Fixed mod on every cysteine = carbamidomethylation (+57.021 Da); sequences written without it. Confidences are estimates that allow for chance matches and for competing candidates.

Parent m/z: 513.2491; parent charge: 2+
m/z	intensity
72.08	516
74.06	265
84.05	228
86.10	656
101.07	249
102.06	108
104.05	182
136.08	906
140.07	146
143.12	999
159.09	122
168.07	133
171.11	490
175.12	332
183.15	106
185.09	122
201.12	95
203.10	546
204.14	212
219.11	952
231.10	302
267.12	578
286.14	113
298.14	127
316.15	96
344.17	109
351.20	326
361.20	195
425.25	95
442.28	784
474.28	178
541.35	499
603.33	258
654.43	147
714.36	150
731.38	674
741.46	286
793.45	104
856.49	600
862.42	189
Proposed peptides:
1. YMQEIWR	0.99
Modified residues: none | Chemical formula: C47H68N12O12S | Intensity explained: 39% | Backbone bonds with an ion: 6 of 6
Ion assignments:
72.08	516	?
74.06	265	?
84.05	228	E-H2O immonium
86.10	656	L/I immonium
101.07	249	Q immonium
102.06	108	E immonium
104.05	182	M immonium
136.08	906	Y immonium
140.07	146	?
143.12	999	?
159.09	122	W immonium
168.07	133	?
171.11	490	?
175.12	332	y1+
183.15	106	?
185.09	122	?
201.12	95	?
203.10	546	?
204.14	212	?
219.11	952	?
231.10	302	?
267.12	578	a2+
286.14	113	?
298.14	127	?
316.15	96	?
344.17	109	y2-NH3+
351.20	326	?
361.20	195	y2+
425.25	95	?
442.28	784	?
474.28	178	y3+
541.35	499	?
603.33	258	y4+
654.43	147	?
714.36	150	y5-NH3+
731.38	674	y5+
741.46	286	?
793.45	104	?
856.49	600	?
862.42	189	y6+
Likely also present: AVDSLVPIGR (2+), giving 171.11 is b2+, 286.14 is b3+, 442.28 is y4+, 541.35 is y5+, 654.43 is y6+, 741.46 is y7+, 856.49 is y8+

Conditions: Proteolysis: trypsin. The data were collected using HCD fragmentation.